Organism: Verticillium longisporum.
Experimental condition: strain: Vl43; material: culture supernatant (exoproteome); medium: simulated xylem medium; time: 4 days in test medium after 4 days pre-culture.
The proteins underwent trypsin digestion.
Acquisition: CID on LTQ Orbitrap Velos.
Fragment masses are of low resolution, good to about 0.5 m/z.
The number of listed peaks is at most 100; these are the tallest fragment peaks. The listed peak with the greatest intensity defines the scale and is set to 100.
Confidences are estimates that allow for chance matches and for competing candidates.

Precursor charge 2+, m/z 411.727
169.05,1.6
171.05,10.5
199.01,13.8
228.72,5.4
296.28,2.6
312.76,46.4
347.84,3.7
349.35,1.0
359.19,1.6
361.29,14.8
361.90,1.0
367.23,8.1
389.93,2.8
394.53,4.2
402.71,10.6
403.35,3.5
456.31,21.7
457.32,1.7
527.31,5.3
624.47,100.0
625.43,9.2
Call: TPPAPPSR
Probability: 0.99
Not ruled out: none found
PTMs: none; Theoretical neutral mass: 821.4396 Da; Intensity explained: 93%
Matched peaks: 624.47 y6, 312.76 y6 2+, 456.31 y4, 361.29 y7 2+, 199.01 b2, 402.71 prec-H2O 2+, 171.05 a2, 625.43 y6 M+1, 367.23 b4, 228.72 y4 2+, 527.31 y5, 296.28 b3, 457.32 y4 M+1, 359.19 y3